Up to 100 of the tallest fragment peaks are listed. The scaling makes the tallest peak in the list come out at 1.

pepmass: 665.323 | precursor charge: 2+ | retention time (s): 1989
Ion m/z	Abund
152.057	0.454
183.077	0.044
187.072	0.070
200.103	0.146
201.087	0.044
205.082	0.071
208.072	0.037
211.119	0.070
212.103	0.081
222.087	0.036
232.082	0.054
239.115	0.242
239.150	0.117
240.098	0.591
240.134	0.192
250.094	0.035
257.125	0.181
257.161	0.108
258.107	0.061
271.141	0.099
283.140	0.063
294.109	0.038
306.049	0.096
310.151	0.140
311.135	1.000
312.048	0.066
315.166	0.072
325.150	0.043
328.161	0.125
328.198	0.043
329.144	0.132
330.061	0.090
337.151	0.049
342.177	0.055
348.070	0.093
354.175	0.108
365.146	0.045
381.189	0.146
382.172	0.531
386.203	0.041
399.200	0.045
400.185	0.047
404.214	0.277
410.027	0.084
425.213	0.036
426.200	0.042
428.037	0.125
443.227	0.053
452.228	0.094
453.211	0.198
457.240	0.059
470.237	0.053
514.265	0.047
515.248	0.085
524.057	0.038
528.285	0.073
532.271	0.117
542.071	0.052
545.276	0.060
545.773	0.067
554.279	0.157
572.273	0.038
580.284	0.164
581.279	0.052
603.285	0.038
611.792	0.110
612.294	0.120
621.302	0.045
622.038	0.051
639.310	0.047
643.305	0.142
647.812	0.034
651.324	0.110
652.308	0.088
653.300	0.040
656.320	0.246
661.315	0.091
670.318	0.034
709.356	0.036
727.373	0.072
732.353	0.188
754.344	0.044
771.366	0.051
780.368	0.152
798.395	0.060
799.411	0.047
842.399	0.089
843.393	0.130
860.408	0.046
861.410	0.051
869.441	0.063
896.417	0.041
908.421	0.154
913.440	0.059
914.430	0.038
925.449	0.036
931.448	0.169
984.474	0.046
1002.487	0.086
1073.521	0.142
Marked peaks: y(2) +DA at 205.082; y(4) +KA at 404.214; y(5) +Q at 532.271; y(6) +E at 661.315; y(7) +A at 732.353; y(8) +Q at 860.408; y(9) +A at 931.448; y(10) +A at 1002.487; y(11) +A at 1073.521; b(2) +QQ at 257.125; b(3) +A at 328.161; b(4) +A at 399.200; b(5) +A at 470.237; y(2)-H2O at 187.072; y(3)-H2O at 258.107; y(4)-H2O at 386.203; y(5)-H2O at 514.265; y(5)-NH3 at 515.248; y(6)-H2O at 643.305; y(8)-H2O at 842.399; y(8)-NH3 at 843.393; y(9)-H2O at 913.440; y(9)-NH3 at 914.430; y(10)-H2O at 984.474; b(2)-H2O at 239.115; b(2)-NH3 at 240.098; b(3)-H2O at 310.151; b(3)-NH3 at 311.135; b(4)-H2O at 381.189; b(4)-NH3 at 382.172; b(5)-H2O at 452.228; b(5)-NH3 at 453.211; b(6)-H2O at 580.284; b(7)-H2O at 651.324; b(7)-NH3 at 652.308; b(8)-H2O at 780.368; b(9)-H2O at 908.421; b(11)-H2O++ at 554.279; b(12)-H2O++ at 611.792; precursor-H2O++ at 656.320; int. AE-H2O at 183.077; int. QA at 200.103; int. AE at 201.087; int. QK at 257.161; int. QAA at 271.141; int. KAD at 315.166; int. QKA at 328.198; int. QAE at 329.144; int. QAAA at 342.177; int. AQAE at 400.185; int. QKAD at 443.227; int. AEQK at 457.240; b(12)-H2O++ isotope at 612.294; y(8) isotope at 861.410
Ranked matches:
- QQAAAQAEQKADA (confidence 99%)
Elemental formula: C53H88N18O22; Calculated mass: 1328.6321 Da; Intensity explained: 71%; Backbone bonds with an ion: 9 of 12; Protein match: Protein-export protein SecB (secB, Q5LLN4); Residues: 153-165; Order taken from the database: K10-A11, D12-A13

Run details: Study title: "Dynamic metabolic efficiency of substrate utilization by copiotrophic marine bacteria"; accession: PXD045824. Organisms in this study: Alteromonas macleodii and Ruegeria pomeroyi DSS-3. Sample conditions: strain: DSS-3; material: cells; medium: glucose + acetate. Digest: trypsin. Measurements were performed with Orbitrap Fusion as the instrument.